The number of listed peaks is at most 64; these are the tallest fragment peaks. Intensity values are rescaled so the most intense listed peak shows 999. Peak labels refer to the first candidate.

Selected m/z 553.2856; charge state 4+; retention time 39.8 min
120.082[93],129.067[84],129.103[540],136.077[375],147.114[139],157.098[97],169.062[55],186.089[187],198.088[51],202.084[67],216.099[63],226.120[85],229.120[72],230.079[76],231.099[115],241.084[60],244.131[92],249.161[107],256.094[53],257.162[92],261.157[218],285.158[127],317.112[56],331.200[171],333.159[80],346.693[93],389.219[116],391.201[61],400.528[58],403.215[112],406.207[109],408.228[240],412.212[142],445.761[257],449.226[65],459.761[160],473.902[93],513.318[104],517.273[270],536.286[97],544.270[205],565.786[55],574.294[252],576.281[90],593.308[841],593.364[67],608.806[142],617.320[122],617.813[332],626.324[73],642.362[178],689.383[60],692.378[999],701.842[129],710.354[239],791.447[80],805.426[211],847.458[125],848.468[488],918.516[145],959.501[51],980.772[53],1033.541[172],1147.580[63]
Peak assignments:
mz,ion
120.082,F immonium
129.103,y_1-H2O
136.077,Y immonium
147.114,y_1
157.098,int GV
186.089,int QG
198.088,int SQ-H2O
202.084,int NS
216.099,int SQ
229.120,int LD
230.079,int DN
244.131,y_2-NH3
257.162,b_4(2+)
261.157,y_2
285.158,int QGV
317.112,int DNS
333.159,int GQF
346.693,y_6(2+)
391.201,y_3-NH3
403.215,b_6(2+)
408.228,y_3
412.212,b_10(3+)
459.761,b_7(2+)
473.902,b_12(3+)
513.318,b_4
517.273,b_8(2+)
536.286,y_4
565.786,b_9-NH3(2+)
574.294,b_9(2+)
576.281,y_5-NH3
593.308,y_5
608.806,b_10-H2O(2+)
617.813,b_10(2+)
642.362,b_5
692.378,y_6
701.842,b_12-NH3(2+)
710.354,b_12(2+)
791.447,y_7
805.426,b_6
848.468,y_8
918.516,b_7
959.501,y_9-NH3
1033.541,b_8
1147.580,b_9
Candidate peptides:
#1 RKLDEYLDNSQGVVGQFNK [0.99]
Molecular formula: C96H152N28O32; Error: +0.2 ppm; Intensity explained: 80%; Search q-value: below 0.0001; Precursor neutral mass: 2209.113 Da; Order not fixed by the main ion series: R1-D4

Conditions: Protease for the digest: trypsin. Fragmentation by HCD; spectra measured on Orbitrap Exploris 480.